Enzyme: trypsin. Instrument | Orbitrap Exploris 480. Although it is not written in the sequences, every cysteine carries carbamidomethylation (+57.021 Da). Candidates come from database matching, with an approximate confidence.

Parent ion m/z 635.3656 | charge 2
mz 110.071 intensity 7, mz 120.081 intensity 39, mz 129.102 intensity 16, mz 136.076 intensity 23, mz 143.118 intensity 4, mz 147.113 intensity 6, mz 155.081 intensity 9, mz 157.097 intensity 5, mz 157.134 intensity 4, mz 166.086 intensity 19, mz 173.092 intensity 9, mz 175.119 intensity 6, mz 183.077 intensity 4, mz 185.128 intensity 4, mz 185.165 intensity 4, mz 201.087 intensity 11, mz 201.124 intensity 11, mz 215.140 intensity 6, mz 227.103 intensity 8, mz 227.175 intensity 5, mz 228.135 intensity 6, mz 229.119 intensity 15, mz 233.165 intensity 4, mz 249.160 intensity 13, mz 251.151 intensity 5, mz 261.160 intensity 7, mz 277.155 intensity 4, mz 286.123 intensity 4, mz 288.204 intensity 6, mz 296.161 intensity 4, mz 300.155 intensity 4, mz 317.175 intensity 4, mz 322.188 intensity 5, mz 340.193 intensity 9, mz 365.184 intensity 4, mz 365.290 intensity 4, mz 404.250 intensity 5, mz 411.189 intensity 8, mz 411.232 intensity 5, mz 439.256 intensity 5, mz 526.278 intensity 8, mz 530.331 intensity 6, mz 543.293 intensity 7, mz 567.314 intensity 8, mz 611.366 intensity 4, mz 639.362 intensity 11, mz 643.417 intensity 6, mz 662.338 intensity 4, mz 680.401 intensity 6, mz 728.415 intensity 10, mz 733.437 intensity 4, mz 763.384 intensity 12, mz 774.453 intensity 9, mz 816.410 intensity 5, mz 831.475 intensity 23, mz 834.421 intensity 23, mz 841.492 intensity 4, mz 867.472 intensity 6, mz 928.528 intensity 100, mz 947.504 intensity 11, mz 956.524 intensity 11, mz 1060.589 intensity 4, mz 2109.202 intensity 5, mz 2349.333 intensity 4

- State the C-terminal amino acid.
  R = arginine.

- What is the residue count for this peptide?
  11 amino acid residues.

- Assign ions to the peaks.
  y1 (175.119), a2 (201.124), b2 (229.119), int(PGM) (286.123), y2 (288.204), b4 (439.256), y4 (530.331), y5 (643.417), y6 (774.453), y7 (831.475), y8 (928.528)

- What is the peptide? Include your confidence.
  LDIPGMILEIR (prob. 99%)

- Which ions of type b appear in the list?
  b2 and b4.

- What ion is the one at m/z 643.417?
  The ion at m/z 643.417 is y5, corresponding to the last 5 residues (ILEIR), charge 1+.

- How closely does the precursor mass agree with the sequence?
  From the calculated m/z, 635.3654, an error of +0.3 ppm follows.

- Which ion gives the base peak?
  The signal at m/z 928.528 corresponds to y8, namely the last 8 residues (PGMILEIR), charge 1+.